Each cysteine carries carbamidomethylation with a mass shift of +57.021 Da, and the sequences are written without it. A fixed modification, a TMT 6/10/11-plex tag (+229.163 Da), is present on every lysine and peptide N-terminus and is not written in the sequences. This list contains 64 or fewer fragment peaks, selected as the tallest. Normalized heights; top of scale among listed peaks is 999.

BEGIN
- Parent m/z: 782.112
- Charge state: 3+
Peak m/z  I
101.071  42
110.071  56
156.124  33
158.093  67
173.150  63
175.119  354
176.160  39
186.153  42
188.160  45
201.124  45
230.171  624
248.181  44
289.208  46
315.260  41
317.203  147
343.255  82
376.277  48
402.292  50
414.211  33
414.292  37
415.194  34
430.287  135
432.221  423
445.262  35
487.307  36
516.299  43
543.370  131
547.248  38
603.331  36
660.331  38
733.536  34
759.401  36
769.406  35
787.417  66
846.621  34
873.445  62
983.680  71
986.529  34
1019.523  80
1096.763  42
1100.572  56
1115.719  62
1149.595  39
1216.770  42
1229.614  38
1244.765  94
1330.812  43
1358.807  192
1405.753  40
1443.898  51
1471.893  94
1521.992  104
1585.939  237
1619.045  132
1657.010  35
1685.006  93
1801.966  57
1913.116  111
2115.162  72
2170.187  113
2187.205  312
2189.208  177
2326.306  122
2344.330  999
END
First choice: SLLSQKENINVLDQER (prob. 0.99)
Mods: only the fixed ones; Theoretical neutral mass: 2343.3164 Da; Matched intensity: 68%; Cleavages seen: 12 of 15; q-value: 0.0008; Protein match: Serine/threonine-protein phosphatase 6 regulatory ankyrin repeat subunit C (ANKRD52, Q8NB46); Protein positions: 26-41; Species: Homo sapiens; Neutral mass: 2343.314 Da; Residues the ladder does not order: S4-K6, Q14-E15
Labelled peaks: 175.119 [y(1)+]; 432.221 [y(3)+]; 547.248 [y(4)+]; 660.331 [y(5)+]; 759.401 [y(6)+]; 873.445 [y(7)+]; 986.529 [y(8)+]; 1100.572 [y(9)+]; 1229.614 [y(10)+]; 1801.966 [y(13)+]; 317.203 [b(1)+]; 430.287 [b(2)+]; 543.370 [b(3)+]; 1115.719 [b(6)+]; 1244.765 [b(7)+]; 1358.807 [b(8)+]; 1471.893 [b(9)+]; 1585.939 [b(10)+]; 1685.006 [b(11)+]; 1913.116 [b(13)+]; 158.093 [y(1)-NH3+]; 414.211 [y(3)-H2O+]; 415.194 [y(3)-NH3+]; 289.208 [a(1)+]; 402.292 [a(2)+]; 1216.770 [a(7)+]; 1330.812 [a(8)+]; 1443.898 [a(9)+]; 1657.010 [a(11)+]; 2344.330 [p+]; 201.124 [int. LS]; 487.307 [int. KE]; 101.071 [immonium Q]; 230.171 [whole tag]

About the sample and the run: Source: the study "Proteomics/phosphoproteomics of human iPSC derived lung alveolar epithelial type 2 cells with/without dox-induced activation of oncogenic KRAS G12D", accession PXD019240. The sample comes from Homo sapiens. Tryptic digestion, TMT 10-plex labelling of eight samples, pooling, basic reversed-phase HPLC into 12 fractions; each fraction analysed directly for proteome and after phosphopeptide enrichment; HCD on Q Exactive HF-X; MaxQuant/Andromeda peak lists. Recorded for this sample: strain: iPSC line with NKX2-1 GFP and SFTPC tdTomato reporters; material: iPSC-derived alveolar epithelial type 2 cells; genotype: doxycycline-inducible KRAS G12D in AAVS1; extract: whole proteome; tmt mix: doxycycline vs vehicle. Enzyme used for proteolysis: trypsin. Source instrument: Q Exactive HF-X. Where isotope peaks gave a fragment's charge, it was converted to its singly charged m/z.